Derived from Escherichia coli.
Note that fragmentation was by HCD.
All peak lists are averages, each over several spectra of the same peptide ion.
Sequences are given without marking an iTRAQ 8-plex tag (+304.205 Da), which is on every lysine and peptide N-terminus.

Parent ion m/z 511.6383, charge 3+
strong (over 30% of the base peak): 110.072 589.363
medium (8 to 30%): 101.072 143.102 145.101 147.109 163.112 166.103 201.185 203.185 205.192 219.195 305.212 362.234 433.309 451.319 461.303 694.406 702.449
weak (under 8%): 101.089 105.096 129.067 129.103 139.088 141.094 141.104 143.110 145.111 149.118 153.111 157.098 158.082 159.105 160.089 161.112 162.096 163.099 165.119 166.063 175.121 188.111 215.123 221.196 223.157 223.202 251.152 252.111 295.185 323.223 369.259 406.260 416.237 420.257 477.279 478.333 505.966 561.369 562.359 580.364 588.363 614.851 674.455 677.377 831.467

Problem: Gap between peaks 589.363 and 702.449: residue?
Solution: A residue mass of 113.084, that of leucine or isoleucine (L/I), matches the observed gap of 113.086.

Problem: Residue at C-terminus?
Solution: Lysine, i.e. K.

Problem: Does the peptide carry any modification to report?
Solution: No reportable modification.

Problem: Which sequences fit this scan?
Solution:
- GVQLHNEK (99%)

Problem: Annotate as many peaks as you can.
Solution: immonium Q at 101.072, immonium H at 110.072, internal LH-CO at 223.157, internal LH at 251.152, internal HN at 252.111, tag ion at 305.212, b1 at 362.234, y4^2+ at 416.237, b5^2+ at 420.257, a2 at 433.309, y1 at 451.319, b2 at 461.303, b6^2+ at 477.279, parent-NH3^3+ at 505.966, a3 at 561.369, y2-H2O at 562.359, y2 at 580.364, b3 at 589.363, a4 at 674.455, y3-NH3 at 677.377, y3 at 694.406, b4 at 702.449, y4 at 831.467